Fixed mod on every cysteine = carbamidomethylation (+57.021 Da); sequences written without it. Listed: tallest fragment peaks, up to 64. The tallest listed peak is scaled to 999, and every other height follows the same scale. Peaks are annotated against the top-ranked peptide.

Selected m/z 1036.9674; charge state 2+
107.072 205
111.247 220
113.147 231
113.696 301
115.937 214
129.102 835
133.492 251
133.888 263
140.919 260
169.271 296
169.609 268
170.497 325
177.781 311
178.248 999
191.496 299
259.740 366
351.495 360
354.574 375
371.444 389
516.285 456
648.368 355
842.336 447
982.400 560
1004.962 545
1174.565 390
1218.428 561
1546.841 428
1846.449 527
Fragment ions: y(6) 842.336 | y(8)-64 982.400 | precursor-64^2 1004.962 | y(10) 1218.428
Proposed peptide: IKEGLSNIGDGM(ox)EDFM(ox)ER
Est. probability: 0.60
Neutral mass: 2071.920 Da

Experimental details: The sample is from Prevotella intermedia ATCC 25611 = DSM 20706. Experimental condition: strain: ATCC 25611. Proteins were subjected to digestion with trypsin. Instrument = Orbitrap Fusion Lumos.